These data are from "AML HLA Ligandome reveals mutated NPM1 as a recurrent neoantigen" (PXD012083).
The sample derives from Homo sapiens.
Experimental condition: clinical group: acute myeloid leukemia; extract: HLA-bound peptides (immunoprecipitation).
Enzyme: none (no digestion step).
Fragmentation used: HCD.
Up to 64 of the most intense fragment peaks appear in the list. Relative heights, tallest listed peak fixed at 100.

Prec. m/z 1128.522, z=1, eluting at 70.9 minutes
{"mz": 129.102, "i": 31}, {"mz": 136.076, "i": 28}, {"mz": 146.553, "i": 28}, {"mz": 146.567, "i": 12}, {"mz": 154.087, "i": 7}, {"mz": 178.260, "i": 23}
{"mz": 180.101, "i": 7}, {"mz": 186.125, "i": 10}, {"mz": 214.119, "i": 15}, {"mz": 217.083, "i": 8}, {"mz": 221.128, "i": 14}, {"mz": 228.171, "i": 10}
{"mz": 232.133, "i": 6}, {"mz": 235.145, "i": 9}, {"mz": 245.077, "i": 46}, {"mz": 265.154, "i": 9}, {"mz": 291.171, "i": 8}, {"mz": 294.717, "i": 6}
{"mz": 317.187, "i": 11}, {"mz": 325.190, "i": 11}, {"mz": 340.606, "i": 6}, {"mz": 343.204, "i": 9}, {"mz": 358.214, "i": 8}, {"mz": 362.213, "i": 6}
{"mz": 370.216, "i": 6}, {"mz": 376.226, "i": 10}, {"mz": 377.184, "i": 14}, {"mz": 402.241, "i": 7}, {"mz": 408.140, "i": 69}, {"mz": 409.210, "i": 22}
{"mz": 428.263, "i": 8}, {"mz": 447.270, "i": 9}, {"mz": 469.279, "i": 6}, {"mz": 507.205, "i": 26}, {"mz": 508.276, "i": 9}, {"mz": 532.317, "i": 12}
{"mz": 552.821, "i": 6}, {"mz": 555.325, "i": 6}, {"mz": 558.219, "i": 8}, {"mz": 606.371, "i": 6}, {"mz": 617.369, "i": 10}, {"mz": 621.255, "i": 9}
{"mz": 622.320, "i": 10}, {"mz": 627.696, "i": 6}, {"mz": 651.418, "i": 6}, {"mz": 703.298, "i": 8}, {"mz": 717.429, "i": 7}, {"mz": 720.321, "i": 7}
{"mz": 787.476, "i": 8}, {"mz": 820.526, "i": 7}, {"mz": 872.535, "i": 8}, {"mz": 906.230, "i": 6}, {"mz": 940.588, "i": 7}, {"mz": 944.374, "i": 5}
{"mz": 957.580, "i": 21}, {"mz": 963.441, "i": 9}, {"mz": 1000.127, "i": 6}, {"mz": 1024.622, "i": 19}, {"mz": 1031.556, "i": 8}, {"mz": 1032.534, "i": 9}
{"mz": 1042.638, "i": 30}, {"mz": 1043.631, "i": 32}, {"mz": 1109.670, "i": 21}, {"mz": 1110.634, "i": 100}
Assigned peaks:
m/z 409.21: y3
m/z 508.28: y4
m/z 622.32: y5
m/z 245.08: b2
m/z 408.14: b3
m/z 507.21: b4
m/z 621.26: b5
m/z 720.32: b6
m/z 963.44: b8
m/z 703.30: b6-NH3
m/z 217.08: a2
m/z 377.18: int. YVN
m/z 136.08: imm. Y
First choice: DEYVNVKDF (secure)
Elemental formula: C51H73N11O18
Share of listed intensity explained: 29%
Bond coverage: 6 of 8
Protein: Programmed cell death 6-interacting protein (PDCD6IP, Q8WUM4)
Observed mass: 1127.515 Da
Residues the ladder does not order: D1-E2, K7-D8